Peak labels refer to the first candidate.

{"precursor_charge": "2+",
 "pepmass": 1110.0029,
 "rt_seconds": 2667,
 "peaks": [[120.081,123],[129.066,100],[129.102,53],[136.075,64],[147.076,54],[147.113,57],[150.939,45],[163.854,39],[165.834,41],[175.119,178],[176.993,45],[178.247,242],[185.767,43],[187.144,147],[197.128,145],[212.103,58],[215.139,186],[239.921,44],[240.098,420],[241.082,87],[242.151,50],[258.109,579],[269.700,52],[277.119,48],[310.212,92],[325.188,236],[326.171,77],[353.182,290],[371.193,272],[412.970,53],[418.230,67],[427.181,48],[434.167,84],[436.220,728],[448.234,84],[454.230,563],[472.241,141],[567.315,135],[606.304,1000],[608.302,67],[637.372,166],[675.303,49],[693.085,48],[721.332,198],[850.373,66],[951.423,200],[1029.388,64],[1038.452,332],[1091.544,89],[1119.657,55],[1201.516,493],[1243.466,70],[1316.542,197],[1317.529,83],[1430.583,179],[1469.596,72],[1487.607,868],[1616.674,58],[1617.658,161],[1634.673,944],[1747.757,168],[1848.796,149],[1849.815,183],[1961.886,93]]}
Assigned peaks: [(175.119, "y1"), (448.234, "y3"), (606.304, "y5"), (721.332, "y6"), (850.373, "y7"), (951.423, "y8"), (1038.452, "y9"), (1201.516, "y10"), (1316.542, "y11"), (1430.583, "y12"), (1487.607, "y13"), (1634.673, "y14"), (1747.757, "y15"), (1848.796, "y16"), (1961.886, "y17"), (258.109, "b2"), (371.193, "b3"), (472.241, "b4"), (1469.596, "y13-H2O"), (1616.674, "y14-H2O"), (1617.658, "y14-NH3"), (240.098, "b2-H2O"), (241.082, "b2-NH3"), (353.182, "b3-H2O"), (454.230, "b4-H2O"), (567.315, "b5-H2O"), (187.144, "int(LT-CO)"), (197.128, "int(LT-H2O)"), (215.139, "int(LT)"), (242.151, "int(QL)"), (434.167, "int(FGND)"), (120.081, "imm. F"), (136.075, "imm. Y"), (1849.815, "y16 M+1")]
Peptide: EQLTIFGNDYSTEDGTC[+57.0215]IR, probability 0.99
Calculated monoisotopic mass: 2217.9848 Da | Precursor error: +2.9 ppm | Explained intensity: 75% | Backbone bonds with an ion: 15 of 18 | Protein: UDP-glucose 4-epimerase (galE, A0A2D3LLG2) | Position in protein: 218-236 | Species: Prevotella intermedia | Precursor neutral mass: 2217.991 Da

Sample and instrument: The biological material was derived from Prevotella intermedia ATCC 25611 = DSM 20706. Enzymatic digestion was performed using trypsin. Analysis was carried out on Orbitrap Fusion Lumos.